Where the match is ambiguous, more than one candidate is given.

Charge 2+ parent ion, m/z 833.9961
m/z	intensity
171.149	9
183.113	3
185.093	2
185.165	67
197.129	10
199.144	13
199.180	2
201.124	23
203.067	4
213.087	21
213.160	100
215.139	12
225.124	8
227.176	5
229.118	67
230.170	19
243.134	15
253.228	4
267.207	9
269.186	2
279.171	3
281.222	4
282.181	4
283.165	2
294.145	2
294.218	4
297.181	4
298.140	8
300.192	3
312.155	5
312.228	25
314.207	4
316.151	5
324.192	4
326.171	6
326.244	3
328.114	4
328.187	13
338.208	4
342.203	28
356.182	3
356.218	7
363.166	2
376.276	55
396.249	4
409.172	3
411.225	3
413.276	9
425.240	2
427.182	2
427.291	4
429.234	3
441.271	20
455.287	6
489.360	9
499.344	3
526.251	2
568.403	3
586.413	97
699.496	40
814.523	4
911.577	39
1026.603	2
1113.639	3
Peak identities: internal VV-CO 171.15, internal IS-H2O 183.11, internal DP-CO 185.09, a2 185.17, internal VV 199.14, internal IS 201.12, internal SD 203.07, internal DP 213.09, b2 213.16, internal EI-CO 215.14, internal EI-H2O 225.12, internal VE 229.12, intact tag 230.17, internal EI 243.13, b3-H2O 294.22, internal ISD-H2O 298.14, b3 312.23, internal ISD 316.15, internal VEI-H2O 324.19, internal PDL 326.17, internal DPD 328.11, internal VVE 328.19, internal VEI 342.20, y1 376.28, a4 413.28, internal VEIS 429.23, b4 441.27, y2 489.36, y3-H2O 568.40, y3 586.41, y4 699.50, y5 814.52, y6 911.58, y7 1026.60, y8 1113.64
Peptide candidates:
1. LVVEISDPDLPLK(tmt) (confidence 0.99)
Modified residues: a TMT 6/10/11-plex tag on K13
Molecular formula: C74[13C]4H132N15[15N]O23
Precursor mass error: +1.2 ppm
Backbone bonds with an ion: 11 of 12
Protein's organism: Mus musculus
Neutral mass: 1665.978 Da
Order taken from the database: L1-V2

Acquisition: Sampled organism(s): Mus musculus. The sample: strain: C57BL/6 background; material: tibialis anterior muscle; health: mixed: healthy and Duchenne muscular dystrophy models; time: 80 weeks of age; multiplexed genotypes: wild type, mdx, mdx52 (3 mice each); fraction: IEF fraction 20. The proteins were cleaved with trypsin. MS instrument: Q Exactive | fragmentation: HCD.